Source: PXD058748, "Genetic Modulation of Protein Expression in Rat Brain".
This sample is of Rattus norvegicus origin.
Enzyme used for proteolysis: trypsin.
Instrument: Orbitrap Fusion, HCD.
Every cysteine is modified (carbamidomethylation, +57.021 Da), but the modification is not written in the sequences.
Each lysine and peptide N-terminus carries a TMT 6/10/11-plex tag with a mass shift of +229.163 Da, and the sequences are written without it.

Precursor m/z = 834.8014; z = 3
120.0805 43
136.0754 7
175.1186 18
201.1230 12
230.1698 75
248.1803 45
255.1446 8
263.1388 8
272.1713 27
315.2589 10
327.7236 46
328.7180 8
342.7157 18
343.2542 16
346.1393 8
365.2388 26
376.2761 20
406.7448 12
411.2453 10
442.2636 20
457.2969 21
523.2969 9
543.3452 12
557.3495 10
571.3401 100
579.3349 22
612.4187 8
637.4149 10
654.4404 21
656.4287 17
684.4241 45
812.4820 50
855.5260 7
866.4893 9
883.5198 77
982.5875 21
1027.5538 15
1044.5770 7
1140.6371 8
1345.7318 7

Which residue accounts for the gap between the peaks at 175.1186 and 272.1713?
With a residue mass of 97.0528, proline (P) matches the gap of 97.0527.

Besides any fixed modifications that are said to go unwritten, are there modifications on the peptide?
No, none.

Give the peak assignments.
{"immonium F": 120.0805, "y1+": 175.1186, "LS internal": 201.1230, "tag ion": 230.1698, "y2-NH3+": 255.1446, "y2+": 272.1713, "a1+": 315.2589, "y5++": 327.7236, "b1+": 343.2542, "y3-NH3+": 411.2453, "b2+": 457.2969, "a3+": 543.3452, "b3+": 571.3401, "y10++": 579.3349, "y5-NH3+": 637.4149, "y5+": 654.4404, "a4+": 656.4287, "b4+": 684.4241, "b5+": 812.4820, "a6+": 855.5260, "b6-NH3+": 866.4893, "b6+": 883.5198, "b7+": 982.5875, "y9-NH3+": 1027.5538, "y9+": 1044.5770, "y10-NH3+": 1140.6371, "b10+": 1345.7318}

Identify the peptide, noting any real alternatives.
LNNLQAVFTDLSSTDLIRPR
Match confidence: very high
Lower-ranked matches: none

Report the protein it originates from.
Dedicator of cytokinesis 5 (Dock5, A0A8I5ZK89), residues 274 to 293; it is shared, with other genes numbering 1.

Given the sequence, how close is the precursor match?
A theoretical m/z of 834.8008 puts the error at +0.8 ppm.